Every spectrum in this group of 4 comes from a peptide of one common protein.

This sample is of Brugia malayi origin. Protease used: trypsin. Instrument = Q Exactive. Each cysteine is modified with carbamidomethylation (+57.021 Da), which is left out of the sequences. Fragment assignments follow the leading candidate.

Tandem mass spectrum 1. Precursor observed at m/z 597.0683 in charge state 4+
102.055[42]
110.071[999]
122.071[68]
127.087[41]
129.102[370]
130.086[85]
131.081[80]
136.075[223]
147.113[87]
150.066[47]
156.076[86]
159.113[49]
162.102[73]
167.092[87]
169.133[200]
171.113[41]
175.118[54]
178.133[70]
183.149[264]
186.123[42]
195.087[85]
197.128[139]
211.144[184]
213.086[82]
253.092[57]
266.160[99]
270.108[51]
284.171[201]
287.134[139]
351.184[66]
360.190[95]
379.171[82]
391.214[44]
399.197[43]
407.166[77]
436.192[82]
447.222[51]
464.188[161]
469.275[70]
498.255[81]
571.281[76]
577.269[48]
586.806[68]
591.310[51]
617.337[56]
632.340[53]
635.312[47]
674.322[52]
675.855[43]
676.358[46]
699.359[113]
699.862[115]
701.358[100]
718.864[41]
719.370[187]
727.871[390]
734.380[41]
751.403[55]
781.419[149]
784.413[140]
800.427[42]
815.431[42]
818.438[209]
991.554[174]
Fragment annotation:
110.071  immonium H
129.102  y1-H2O
130.086  y1-NH3
136.075  immonium Y
147.113  y1
167.092  int(GH-CO)
169.133  int(PV-CO)
171.113  int(IG)
183.149  int(PL-CO)
186.123  int(GK)
195.087  int(GH)
197.128  int(PV)
211.144  int(PL)
213.086  int(PD)
253.092  int(DH)
266.160  y2-H2O
270.108  int(GPD)
284.171  y2
351.184  b7-H2O 2+
360.190  b7 2+
391.214  y7 2+
399.197  y3
407.166  int(PDGH)
447.222  int(PVYS)
469.275  b5
498.255  int(PITAD)
571.281  y5
632.340  b6
635.312  int(PITADH)
699.359  y13 2+
699.862  y13 2+ 13C
718.864  y14-H2O 2+
719.370  b7
727.871  y14 2+
781.419  y7
784.413  y15 2+
800.427  b8-H2O
818.438  b8
991.554  y9
Leading candidate: SGKPVYSVIGPDGHPLPITADHK
Estimated confidence: 0.99
Alternative assignments: none

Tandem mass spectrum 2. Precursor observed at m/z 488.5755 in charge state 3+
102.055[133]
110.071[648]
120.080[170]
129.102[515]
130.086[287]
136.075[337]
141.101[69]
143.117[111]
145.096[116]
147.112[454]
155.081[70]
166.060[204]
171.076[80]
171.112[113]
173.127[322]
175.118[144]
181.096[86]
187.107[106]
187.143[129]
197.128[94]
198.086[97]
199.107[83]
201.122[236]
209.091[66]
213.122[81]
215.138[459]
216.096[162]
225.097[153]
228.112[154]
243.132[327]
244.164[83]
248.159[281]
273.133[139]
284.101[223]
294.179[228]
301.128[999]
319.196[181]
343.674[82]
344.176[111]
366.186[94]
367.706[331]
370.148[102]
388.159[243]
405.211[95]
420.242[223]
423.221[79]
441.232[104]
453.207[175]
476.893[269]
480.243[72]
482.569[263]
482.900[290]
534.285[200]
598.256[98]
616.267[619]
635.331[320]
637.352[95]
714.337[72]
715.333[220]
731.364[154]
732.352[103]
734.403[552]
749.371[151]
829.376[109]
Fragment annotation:
110.071  immonium H
129.102  y1-H2O
130.086  y1-NH3
136.075  immonium Y
147.112  y1
173.127  int(SL-CO)
198.086  int(NT-H2O)
201.122  int(SL)
216.096  int(NT)
225.097  int(HS)
248.159  y2
273.133  a2
301.128  b2
319.196  y3
366.186  y7-H2O 2+
370.148  b3-H2O
388.159  b3
420.242  y4
453.207  int(HSLD)
482.569  precursor-H2O 3+
482.900  precursor-NH3 3+
534.285  y5
598.256  b5-H2O
616.267  b5
635.331  y6
715.333  b6
731.364  y7-H2O
732.352  y7-NH3
749.371  y7
829.376  b7
Leading candidate: YHSLDVNTNTATK
Estimated confidence: 0.99
Alternative assignments: none
Further peaks fit a co-eluting peptide: IEPTLEFK/2 at m/z 488.77, with b2 243.132, y2 294.179, y3 423.221, b4 441.232, y5 637.352, y6 734.403

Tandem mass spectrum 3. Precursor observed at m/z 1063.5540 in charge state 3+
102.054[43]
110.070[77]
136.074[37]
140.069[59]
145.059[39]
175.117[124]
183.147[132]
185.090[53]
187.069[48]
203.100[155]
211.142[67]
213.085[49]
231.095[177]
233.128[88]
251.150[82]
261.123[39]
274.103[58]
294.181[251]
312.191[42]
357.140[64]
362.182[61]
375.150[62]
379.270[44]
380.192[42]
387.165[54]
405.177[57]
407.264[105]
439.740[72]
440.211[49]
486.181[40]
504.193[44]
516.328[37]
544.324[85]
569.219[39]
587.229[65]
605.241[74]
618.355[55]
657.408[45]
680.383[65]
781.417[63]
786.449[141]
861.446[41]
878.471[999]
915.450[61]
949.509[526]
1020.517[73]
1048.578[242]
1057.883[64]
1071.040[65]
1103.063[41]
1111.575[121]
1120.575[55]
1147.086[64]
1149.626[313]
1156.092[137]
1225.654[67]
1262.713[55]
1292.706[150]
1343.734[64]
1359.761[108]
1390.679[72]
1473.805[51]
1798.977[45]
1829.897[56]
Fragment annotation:
102.054  immonium E
110.070  immonium H
136.074  immonium Y
145.059  int(SG)
175.117  y1
183.147  int(PI-CO)
187.069  int(GE)
203.100  a2
211.142  int(PI)
213.085  b2-H2O
231.095  b2
233.128  int(PY-CO)
251.150  int(IH)
261.123  int(PY)
274.103  int(ESG)
294.181  int(PPV)
312.191  int(PLT)
357.140  b4-H2O
362.182  int(HLE-H2O)
375.150  b4
380.192  int(HLE)
405.177  int(PYGS)
407.264  int(PPVI)
439.740  y8 2+
440.211  int(PIDN)
486.181  b5-H2O
504.193  b5
544.324  int(PPVIH)
587.229  b6-H2O
605.241  b6
618.355  y6
657.408  int(PPVIHL)
680.383  y13 2+
781.417  y7
861.446  y8-NH3
878.471  y8
915.450  b17 2+
949.509  y9
1020.517  b19 2+
1048.578  y10
1057.883  precursor-NH3 3+
1071.040  b20 2+
1111.575  b21-H2O 2+
1120.575  b21 2+
1147.086  b22-H2O 2+
1149.626  y11
1156.092  b22 2+
1262.713  y12
1292.706  y24 2+
1359.761  y13
1390.679  b13
1473.805  y14
1798.977  y17
1829.897  b17
Leading candidate: TESGETPPVIHLEPIDNPLTVAPYGSISVR
Estimated confidence: 0.99
Alternative assignments: none

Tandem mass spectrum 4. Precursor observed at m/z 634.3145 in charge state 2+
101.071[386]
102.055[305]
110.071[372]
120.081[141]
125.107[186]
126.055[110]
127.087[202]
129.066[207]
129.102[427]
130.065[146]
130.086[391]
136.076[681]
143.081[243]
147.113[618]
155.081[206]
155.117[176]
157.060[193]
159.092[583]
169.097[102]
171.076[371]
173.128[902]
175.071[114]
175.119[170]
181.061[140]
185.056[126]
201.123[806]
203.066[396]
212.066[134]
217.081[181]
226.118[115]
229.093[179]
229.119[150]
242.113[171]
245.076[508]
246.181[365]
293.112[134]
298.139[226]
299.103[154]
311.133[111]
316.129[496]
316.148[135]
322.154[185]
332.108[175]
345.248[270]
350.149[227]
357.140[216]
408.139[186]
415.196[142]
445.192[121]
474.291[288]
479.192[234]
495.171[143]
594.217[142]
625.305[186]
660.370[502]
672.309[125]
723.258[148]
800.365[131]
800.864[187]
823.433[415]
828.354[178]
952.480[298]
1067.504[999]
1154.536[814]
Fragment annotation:
102.055  immonium E
129.102  y1-H2O
130.086  y1-NH3
136.076  immonium Y
147.113  y1
159.092  immonium W
173.128  a2
175.071  int(SD-CO)
185.056  int(SD-H2O)
201.123  b2
203.066  int(SD)
217.081  int(DE-CO)
229.119  int(EV)
245.076  int(DE)
246.181  y2
293.112  int(EY)
298.139  b3-H2O
316.129  int(WE)
316.148  b3
322.154  int(YW-CO)
332.108  int(SDE)
345.248  y3
350.149  int(YW)
408.139  int(DEY)
415.196  int(WEV)
445.192  b4
474.291  y4
479.192  int(EYW)
495.171  int(SDEY)
594.217  int(DEYW)
625.305  precursor-H2O 2+
660.370  y5
823.433  y6
952.480  y7
1067.504  y8
1154.536  y9
Leading candidate: LSDEYWEVVK
Estimated confidence: 0.99
Alternative assignments: none

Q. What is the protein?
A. Uncharacterized protein (Bma-dig-1, A0A4E9F4E4).